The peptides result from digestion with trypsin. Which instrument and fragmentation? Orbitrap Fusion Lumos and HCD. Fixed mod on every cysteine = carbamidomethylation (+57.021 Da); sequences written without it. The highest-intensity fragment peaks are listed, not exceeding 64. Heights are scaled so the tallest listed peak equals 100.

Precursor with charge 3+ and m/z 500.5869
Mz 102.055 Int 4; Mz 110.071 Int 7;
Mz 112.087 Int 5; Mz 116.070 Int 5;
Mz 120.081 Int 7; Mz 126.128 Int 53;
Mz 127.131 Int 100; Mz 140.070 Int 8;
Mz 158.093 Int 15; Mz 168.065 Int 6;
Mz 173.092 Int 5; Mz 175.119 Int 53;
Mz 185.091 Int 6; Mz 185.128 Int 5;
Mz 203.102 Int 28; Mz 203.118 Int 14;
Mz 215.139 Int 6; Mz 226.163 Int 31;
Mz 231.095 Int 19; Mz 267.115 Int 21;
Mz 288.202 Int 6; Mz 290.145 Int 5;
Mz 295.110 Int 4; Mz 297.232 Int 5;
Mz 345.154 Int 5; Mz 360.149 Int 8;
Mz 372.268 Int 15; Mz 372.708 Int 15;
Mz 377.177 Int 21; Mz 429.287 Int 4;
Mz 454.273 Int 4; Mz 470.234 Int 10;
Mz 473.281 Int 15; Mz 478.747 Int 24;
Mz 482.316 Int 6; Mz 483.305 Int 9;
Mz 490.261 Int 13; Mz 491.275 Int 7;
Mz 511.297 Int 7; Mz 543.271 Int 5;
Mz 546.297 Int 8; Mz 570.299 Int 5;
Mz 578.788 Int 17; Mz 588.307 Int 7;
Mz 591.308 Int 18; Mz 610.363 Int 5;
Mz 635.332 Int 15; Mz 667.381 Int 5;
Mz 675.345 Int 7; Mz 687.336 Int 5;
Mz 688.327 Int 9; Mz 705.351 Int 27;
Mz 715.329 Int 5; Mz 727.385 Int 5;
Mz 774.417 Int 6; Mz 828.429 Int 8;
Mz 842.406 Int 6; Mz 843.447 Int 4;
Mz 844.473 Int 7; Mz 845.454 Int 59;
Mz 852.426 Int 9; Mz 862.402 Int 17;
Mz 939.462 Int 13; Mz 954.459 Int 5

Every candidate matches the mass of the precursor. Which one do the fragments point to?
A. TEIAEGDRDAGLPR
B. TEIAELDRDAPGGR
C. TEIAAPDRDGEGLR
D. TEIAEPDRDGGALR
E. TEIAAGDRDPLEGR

TEIAEPDRDGGALR, choice D. Matched b and y ions by option: 6 for A, 6 for B, 6 for C, 10 for D and 6 for E.

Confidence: 99%
Peak assignments: 102.055: immonium E | 112.087: immonium R-NH3 | 158.093: y1-NH3 | 175.119: y1 | 203.102: a2 | 231.095: b2 | 288.202: y2 | 372.708: y7^2+ | 470.234: y9-NH3^2+ | 473.281: y5 | 478.747: y9^2+ | 543.271: y10^2+ | 570.299: y6-H2O | 578.788: y11^2+ | 588.307: y6 | 635.332: y12^2+ | 727.385: y7-NH3 | 842.406: y8-NH3 | 939.462: y9-NH3